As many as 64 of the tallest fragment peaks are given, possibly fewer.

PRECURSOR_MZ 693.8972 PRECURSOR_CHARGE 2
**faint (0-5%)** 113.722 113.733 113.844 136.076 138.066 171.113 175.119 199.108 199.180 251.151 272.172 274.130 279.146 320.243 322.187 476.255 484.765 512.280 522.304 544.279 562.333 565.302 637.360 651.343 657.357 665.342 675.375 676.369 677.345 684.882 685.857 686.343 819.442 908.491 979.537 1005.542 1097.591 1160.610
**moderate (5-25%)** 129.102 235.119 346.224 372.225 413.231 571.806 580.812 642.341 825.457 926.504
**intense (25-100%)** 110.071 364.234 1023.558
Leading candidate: LLHPTPALGSQPR
Conf.: 99%
Elemental formula: C62H103N19O17
Calculated mass: 1385.7779 Da
Share of listed intensity explained: 83%
Source protein: Chorismate binding-like protein (Amuc_1871, B2UN74)
Measured neutral mass: 1385.780 Da
Residues the ladder does not order: P6-A7, G9-Q11
Peak annotations:
110.071,imm. H
171.113,int(LG)
175.119,y1
199.108,int(PT)
199.180,a2
235.119,int(HP)
251.151,int(LH)
272.172,y2
346.224,b3-H2O
364.234,b3
413.231,y8^2
512.280,y10^2
544.279,y5
562.333,b5
571.806,y11-H2O^2
580.812,y11^2
637.360,y12^2
657.357,y6
684.882,precursor-H2O^2
825.457,y8
908.491,y9-H2O
926.504,y9
1005.542,y10-H2O
1023.558,y10
1160.610,y11

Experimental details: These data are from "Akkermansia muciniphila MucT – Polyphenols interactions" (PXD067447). This sample is of Akkermansia muciniphila ATCC BAA-835 origin. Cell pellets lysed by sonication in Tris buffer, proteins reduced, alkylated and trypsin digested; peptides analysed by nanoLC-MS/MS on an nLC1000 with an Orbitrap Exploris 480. Conditions of this sample: strain: MucT (ATCC BAA-835); material: cells; medium: basal medium; treatment: vehicle control; time: 21 h. Cleavage enzyme: trypsin. The measurements used Orbitrap Exploris 480 as the mass spectrometer and HCD for fragmentation.